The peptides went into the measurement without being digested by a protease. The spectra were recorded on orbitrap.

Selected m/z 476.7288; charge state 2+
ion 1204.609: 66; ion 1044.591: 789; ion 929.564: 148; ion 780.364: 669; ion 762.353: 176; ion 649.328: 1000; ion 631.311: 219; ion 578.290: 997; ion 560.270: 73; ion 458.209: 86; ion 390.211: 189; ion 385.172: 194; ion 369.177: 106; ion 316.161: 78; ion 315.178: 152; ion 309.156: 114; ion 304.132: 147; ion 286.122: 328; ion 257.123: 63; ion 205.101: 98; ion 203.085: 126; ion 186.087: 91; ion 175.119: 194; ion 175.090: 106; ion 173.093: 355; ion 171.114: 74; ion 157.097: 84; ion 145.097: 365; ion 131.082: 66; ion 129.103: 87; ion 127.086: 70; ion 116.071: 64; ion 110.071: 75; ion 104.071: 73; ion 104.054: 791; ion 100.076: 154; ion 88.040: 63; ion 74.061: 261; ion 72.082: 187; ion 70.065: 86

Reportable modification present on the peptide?
No.

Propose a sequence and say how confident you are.
ATMATSGSAR (prob. 99%)

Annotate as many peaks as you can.
Imm-T (74.061); Imm-M (104.054); a_2 (145.097); b_2 (173.093); internal-MA-CO (175.090); y_1 (175.119); internal-MA (203.085); b_3-H2O (286.122); b_3 (304.132); y_3-H2O (315.178); y_3-NH3 (316.161); y_4 (390.211); b_5-H2O (458.209); y_6 (578.290); y_7-H2O (631.311); y_7 (649.328); y_8-H2O (762.353); y_8 (780.364)

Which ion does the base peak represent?
You are looking at y_7 at m/z 649.328, which corresponds to the last 7 residues (ATSGSAR), charge 1+.

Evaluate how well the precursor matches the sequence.
The error is -1.4 ppm relative to the theoretical m/z of 476.7295.